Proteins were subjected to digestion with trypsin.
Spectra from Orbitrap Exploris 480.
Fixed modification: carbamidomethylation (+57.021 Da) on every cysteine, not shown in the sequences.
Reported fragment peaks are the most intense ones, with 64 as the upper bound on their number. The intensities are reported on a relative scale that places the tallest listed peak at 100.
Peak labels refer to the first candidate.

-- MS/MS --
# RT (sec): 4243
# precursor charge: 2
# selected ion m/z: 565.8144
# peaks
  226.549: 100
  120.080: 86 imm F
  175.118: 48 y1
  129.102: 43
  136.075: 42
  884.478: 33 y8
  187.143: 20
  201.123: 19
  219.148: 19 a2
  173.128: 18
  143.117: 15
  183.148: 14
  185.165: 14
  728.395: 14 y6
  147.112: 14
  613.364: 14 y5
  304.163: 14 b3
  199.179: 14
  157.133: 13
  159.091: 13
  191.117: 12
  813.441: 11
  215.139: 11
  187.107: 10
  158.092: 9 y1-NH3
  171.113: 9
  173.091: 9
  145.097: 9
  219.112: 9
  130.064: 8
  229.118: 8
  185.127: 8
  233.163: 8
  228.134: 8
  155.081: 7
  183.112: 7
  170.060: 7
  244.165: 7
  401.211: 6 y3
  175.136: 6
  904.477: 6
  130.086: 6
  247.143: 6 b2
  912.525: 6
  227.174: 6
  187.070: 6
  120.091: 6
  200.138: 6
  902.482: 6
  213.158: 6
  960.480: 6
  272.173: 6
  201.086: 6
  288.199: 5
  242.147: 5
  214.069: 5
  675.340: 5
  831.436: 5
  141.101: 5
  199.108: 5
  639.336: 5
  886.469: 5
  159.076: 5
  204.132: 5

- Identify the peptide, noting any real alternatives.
  VFGVDLVPER - 98%

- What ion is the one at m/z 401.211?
  The peak at m/z 401.211 belongs to y3, i.e. the last 3 residues (PER), charge 1+.

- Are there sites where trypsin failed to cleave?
  No missed cleavages.

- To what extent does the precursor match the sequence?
  The computed m/z is 565.8139; the error is therefore +1.0 ppm.

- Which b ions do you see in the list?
  b2 and b3.